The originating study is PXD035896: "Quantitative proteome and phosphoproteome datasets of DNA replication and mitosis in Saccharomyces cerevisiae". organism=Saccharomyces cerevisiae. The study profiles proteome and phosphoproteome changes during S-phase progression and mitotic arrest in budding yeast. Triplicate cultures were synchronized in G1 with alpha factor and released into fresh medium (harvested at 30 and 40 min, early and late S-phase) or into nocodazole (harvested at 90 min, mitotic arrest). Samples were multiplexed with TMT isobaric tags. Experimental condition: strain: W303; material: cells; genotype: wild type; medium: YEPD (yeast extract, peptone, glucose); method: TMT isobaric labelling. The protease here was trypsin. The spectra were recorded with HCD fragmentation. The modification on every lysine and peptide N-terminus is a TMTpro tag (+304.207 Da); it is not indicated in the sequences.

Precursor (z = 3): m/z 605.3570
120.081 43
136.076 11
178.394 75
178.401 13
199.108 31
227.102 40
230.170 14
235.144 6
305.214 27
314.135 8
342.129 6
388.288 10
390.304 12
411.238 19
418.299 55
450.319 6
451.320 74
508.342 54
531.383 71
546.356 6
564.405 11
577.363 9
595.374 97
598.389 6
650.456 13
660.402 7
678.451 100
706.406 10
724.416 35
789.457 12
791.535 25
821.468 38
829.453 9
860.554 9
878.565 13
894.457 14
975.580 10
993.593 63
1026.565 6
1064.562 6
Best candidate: LLFLSDPESGK
Conf.: 0.99
PTMs: only the fixed ones | Molecular formula: C71[13C]14H138N14[15N]4O24 | Theoretical neutral mass: 1813.0482 Da | Error: +0.5 ppm | Cleavages seen: 10 of 10 | Protein's organism: Saccharomyces cerevisiae | Termini: one end was not made by the enzyme
Peak labels: 120.081 [F immonium], 199.108 [internal-PE-CO], 227.102 [internal-PE], 305.214 [whole tag], 314.135 [internal-PES], 342.129 [internal-DPE], 390.304 [a1], 411.238 [y5++], 418.299 [b1], 451.320 [y1], 508.342 [y2], 531.383 [b2], 577.363 [y3-H2O], 595.374 [y3], 650.456 [a3], 678.451 [b3], 706.406 [y4-H2O], 724.416 [y4], 791.535 [b4], 821.468 [y5], 860.554 [b5-H2O], 878.565 [b5], 975.580 [b6-H2O], 993.593 [b6]